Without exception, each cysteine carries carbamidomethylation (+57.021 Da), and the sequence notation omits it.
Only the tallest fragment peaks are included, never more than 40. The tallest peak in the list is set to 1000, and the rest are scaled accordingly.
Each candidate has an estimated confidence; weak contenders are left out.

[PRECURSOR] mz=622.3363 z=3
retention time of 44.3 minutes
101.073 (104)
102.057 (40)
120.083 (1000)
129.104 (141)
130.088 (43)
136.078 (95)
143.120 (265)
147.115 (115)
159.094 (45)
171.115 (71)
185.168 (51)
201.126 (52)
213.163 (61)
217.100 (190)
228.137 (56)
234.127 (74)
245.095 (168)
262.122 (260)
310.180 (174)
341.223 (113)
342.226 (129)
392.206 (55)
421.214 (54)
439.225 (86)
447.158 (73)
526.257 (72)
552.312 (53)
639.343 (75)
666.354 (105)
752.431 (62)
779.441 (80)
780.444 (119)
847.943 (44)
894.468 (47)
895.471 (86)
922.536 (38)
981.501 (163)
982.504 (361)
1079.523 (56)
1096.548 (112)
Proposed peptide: GISDKNEQAGLILSYEK (confidence 0.85); other (confidence 0.15)
Calculated monoisotopic mass: 1863.9578 Da
Mass error: +15.7 ppm
Explained intensity: 29%
Bonds covered: 7 of 16
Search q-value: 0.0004
From protein: Tagatose 1,6-diphosphate aldolase (lacD, A0AAW9JLI2)
Protein positions: 81-97
Residues the ladder does not order: G1-I2, S3-A9, G10-L11, Y15-E16
Peak annotations:
ion	m/z
y1	147.115
y3	439.225
y4	526.257
y5	639.343
y6	752.431
y8	922.536
y15++	847.943
b2	171.115
y1-H2O	129.104
y1-NH3	130.088
y3-H2O	421.214
y10-H2O++	552.312
b11-NH3	1096.548
a2	143.120
immonium Q	101.073
immonium E	102.057
immonium Y	136.078
Another precursor seems to contribute: FNSDINLEYK (2+, m/z 621.81): b2 262.122, y2 310.180, y5 666.354, y6 779.441, y7 894.468, y8 981.501

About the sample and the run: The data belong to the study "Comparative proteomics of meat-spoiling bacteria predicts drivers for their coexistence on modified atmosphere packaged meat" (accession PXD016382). The sample: material: bacterial cells; medium: meat simulation medium; time: exponential growth phase. For digestion, trypsin was used. Recorded with HCD fragmentation (instrument: Q Exactive HF-X).